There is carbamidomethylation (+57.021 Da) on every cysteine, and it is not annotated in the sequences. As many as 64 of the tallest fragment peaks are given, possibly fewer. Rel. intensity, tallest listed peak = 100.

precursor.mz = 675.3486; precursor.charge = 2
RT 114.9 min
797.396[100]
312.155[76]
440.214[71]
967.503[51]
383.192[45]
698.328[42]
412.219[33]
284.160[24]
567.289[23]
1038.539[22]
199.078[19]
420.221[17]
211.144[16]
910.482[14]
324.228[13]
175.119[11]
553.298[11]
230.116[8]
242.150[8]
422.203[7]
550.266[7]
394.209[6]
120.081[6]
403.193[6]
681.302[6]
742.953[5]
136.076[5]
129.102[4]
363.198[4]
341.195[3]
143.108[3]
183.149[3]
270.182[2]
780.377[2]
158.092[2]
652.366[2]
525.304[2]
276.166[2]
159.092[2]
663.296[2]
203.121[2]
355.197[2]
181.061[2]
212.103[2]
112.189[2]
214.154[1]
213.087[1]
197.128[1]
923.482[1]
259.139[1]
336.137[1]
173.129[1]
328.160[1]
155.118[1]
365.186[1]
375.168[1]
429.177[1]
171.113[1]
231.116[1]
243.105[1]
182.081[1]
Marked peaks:
ion	m/z
y7	797.396
b3	312.155
b5	440.214
y9	967.503
b4	383.192
y6	698.328
a5	412.219
a3	284.160
y5	567.289
y10	1038.539
y4	420.221
y8	910.482
y1	175.119
b6	553.298
int. LAG	242.150
b5-H2O	422.203
y5-NH3	550.266
immonium F	120.081
y4-NH3	403.193
y6-NH3	681.302
y3	363.198
int. GIV	270.182
y7-NH3	780.377
y1-NH3	158.092
b7	652.366
a6	525.304
y2	276.166
int. VM-CO	203.121
a4	355.197
b2-H2O	181.061
y2-NH3	259.139
int. MFG	336.137
b4-H2O	365.186
int. GI	171.113
int. VM	231.116
Best hit: TN(-17.03)LAGIVMFGSTR (75%); else none of these (25%)
Precursor neutral mass: 1348.683 Da

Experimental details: Species: Cercospora armoraciae. The sample: material: hyphal exudate droplets; medium: potato dextrose agar; time: 20 days growth. The enzyme used for digestion was trypsin. The data come from Orbitrap Fusion Lumos.